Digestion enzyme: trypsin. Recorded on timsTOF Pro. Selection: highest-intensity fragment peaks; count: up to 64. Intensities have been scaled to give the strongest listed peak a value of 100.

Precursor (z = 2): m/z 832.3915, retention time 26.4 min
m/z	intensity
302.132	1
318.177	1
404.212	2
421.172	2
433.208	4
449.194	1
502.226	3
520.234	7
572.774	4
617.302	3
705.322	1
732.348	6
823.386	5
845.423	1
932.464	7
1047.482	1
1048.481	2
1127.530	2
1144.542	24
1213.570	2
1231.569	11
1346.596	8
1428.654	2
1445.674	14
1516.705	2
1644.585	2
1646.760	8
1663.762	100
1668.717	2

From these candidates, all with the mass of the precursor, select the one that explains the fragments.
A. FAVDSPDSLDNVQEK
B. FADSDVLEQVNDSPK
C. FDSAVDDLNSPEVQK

A, sequence FAVDSPDSLDNVQEK. Count of matched b and y ions: 15 for A, 3 for B and 5 for C.

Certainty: 99%
Peak assignments: 302.132 internal-VDS | 318.177 b3 | 404.212 y3 | 433.208 b4 | 502.226 b5-H2O | 520.234 b5 | 572.774 y10 2+ | 617.302 b6 | 732.348 y6 | 823.386 prec-H2O 2+ | 845.423 y7 | 932.464 y8 | 1047.482 b10 | 1127.530 y10-NH3 | 1144.542 y10 | 1213.570 y11-H2O | 1231.569 y11 | 1346.596 y12 | 1428.654 y13-NH3 | 1445.674 y13 | 1516.705 y14 | 1663.762 prec